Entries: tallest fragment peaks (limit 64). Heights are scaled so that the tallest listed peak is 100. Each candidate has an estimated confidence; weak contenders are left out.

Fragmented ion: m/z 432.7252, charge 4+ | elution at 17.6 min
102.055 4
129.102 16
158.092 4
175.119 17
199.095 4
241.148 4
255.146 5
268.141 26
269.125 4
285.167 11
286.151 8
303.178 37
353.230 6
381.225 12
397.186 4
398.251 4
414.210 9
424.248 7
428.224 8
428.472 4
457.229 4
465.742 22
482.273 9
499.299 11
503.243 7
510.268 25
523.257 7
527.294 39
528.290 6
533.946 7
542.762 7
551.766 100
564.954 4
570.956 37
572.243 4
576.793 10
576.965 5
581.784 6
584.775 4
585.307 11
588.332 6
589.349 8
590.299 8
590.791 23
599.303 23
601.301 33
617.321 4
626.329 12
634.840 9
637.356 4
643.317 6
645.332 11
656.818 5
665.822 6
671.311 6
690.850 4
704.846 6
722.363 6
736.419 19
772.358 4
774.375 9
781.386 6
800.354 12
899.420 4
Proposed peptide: QRLEVGDREGGVEQR
Confidence: 99%
Alternative assignments: none
Molecular formula: C69H118N26O26
Calculated monoisotopic mass: 1726.8711 Da
Precursor error: +0.4 ppm
Explained intensity: 67%
Bonds covered: 12 of 14
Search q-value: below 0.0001
Residues the ladder does not order: V12-E13
Interpreted peaks: 551.766: y10++, 527.294: b4, 303.178: y2, 601.301: y11++, 268.141: b2-NH3, 510.268: b4-NH3, 590.791: b11-NH3++, 599.303: b11++, 465.742: y8++, 175.119: y1, 381.225: b3-NH3, 499.299: a4, 645.332: y6, 285.167: b2, 414.210: y3-H2O, 774.375: y7, 428.224: prec-H2O++++, 590.299: b11-H2O++, 286.151: y2-NH3, 542.762: y10-H2O++, 523.257: y9++, 533.946: y14+++, 665.822: y12++, 781.386: b7-NH3, 722.363: y13++, 704.846: b13-NH3++, 255.146: b4-H2O++, 656.818: y12-H2O++, 158.092: y1-NH3, 398.251: b3, 457.229: y8-NH3++, 428.472: prec-NH3++++, 102.055: immonium E

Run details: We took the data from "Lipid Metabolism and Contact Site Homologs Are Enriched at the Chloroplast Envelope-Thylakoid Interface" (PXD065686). Sample from Lathyrus oleraceus. The sample: material: chloroplast membrane fraction; extract: sucrose gradient membrane fraction, in-gel tryptic digest. The proteins had been digested by trypsin. Instrument for these spectra: Orbitrap Eclipse.